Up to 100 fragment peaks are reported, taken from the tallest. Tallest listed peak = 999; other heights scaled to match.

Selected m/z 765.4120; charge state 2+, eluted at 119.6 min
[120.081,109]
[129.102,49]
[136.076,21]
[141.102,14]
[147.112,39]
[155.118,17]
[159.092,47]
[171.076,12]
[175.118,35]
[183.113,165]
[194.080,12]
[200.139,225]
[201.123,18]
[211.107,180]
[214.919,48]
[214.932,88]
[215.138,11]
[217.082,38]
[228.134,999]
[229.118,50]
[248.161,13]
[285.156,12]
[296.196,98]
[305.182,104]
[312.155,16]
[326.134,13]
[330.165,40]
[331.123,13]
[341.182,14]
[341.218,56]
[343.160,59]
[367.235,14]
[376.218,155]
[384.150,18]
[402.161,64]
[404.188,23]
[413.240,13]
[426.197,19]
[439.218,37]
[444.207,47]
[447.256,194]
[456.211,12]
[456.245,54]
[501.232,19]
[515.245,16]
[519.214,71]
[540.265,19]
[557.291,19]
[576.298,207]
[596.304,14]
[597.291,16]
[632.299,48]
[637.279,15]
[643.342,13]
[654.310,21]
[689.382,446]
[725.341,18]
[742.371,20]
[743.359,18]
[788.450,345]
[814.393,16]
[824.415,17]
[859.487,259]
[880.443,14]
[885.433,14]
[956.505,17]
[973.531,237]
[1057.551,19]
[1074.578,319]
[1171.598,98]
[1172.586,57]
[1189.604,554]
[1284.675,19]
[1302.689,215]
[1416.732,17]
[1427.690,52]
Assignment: LNIDTNAVLEAAGTK
Confidence: 0.99
Other contenders: n/a
PTMs: none
Calculated mass: 1528.8097 Da
Precursor error: -0.2 ppm
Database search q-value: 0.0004
Order not fixed by the main ion series: none
Peak annotations: 228.134 is b2 | 1189.604 is y12 | 689.382 is y7 | 788.450 is y8 | 1074.578 is y11 | 859.487 is y9 | 973.531 is y10 | 200.139 is a2 | 1302.689 is y13 | 576.298 is y6 | 447.256 is y5 | 211.107 is b2-NH3 | 376.218 is y4 | 305.182 is y3 | 1171.598 is y12-H2O | 402.161 is DTNA internal | 343.160 is NID internal | 1172.586 is y12-NH3 | 341.218 is b3 | 456.245 is b4 | 229.118 is ID internal | 129.102 is y1-H2O | 444.207 is NIDT internal | 330.165 is IDT internal | 147.112 is y1 | 217.082 is DT internal | 439.218 is b4-NH3 | 654.310 is b6-NH3 | 742.371 is b7 | 557.291 is b5 | 1057.551 is y11-NH3 | 540.265 is b5-NH3 | 1284.675 is y13-H2O | 201.123 is ID-CO internal | 725.341 is b7-NH3 | 956.505 is y10-NH3 | 1416.732 is y14 | 824.415 is b8-NH3 | 312.155 is IDT-H2O internal | 331.123 is DTN internal | 248.161 is y2 | 413.240 is AVLE internal | 285.156 is NAV internal

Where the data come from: Sample conditions: organism: microbial mat metagenome (Epsilon- and Gammaproteobacteria); material: filamentous microbial biofilm; setting: shallow-water marine gas vent, about 3 m depth; extract: total protein, Laemmli buffer and urea, in-gel trypsin digest; method: label-free nanoLC-MS/MS, C18, Q Exactive HF, data-dependent acquisition. The digestion used trypsin.